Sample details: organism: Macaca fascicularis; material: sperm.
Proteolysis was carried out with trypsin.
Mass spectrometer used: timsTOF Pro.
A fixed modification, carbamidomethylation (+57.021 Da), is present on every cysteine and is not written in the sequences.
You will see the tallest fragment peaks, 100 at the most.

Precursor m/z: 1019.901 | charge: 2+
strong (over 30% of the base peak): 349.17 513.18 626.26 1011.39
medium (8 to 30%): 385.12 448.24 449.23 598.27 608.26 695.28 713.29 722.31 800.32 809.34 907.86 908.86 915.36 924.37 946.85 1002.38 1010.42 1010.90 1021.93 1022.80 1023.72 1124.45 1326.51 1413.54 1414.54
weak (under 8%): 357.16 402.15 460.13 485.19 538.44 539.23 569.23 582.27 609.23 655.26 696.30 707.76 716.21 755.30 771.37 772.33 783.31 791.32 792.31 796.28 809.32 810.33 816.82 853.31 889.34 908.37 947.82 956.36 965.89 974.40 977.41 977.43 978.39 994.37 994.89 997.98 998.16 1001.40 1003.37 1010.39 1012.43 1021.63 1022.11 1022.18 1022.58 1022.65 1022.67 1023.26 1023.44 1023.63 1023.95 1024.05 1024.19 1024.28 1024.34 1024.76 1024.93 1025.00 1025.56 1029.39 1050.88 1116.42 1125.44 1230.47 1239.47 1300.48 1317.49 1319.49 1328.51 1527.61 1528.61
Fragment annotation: 349.17: y3, 385.12: b3, 448.24: y4, 513.18: b4, 539.23: int(HCQL), 598.27: a5, 608.26: y5, 609.23: b5-NH3, 626.26: b5, 695.28: b6-H2O, 707.76: b13-NH3^2, 713.29: b6, 722.31: y6, 755.30: y14-NH3^2, 772.33: a7, 783.31: b7-NH3, 791.32: y7-H2O, 792.31: y7-NH3, 796.28: b14^2, 800.32: b7, 809.34: y7, 889.34: b16^2, 907.86: y16^2, 915.36: b8, 946.85: b17^2, 1001.40: a9, 1010.42: y9, 1010.90: parent-H2O^2, 1011.39: parent-NH3^2, 1029.39: b9, 1116.42: b10, 1124.45: y10, 1230.47: b11, 1239.47: y11, 1300.48: b12-NH3, 1317.49: b12, 1326.51: y12, 1413.54: y13, 1414.54: y13 13C
Sequence: SHCQLSSDNSNSNCVSDK
Confidence: very strong, 99%
Calculated monoisotopic mass: 2037.8116 Da | Matched intensity: 65% | Residues whose order the peaks leave open: S1-H2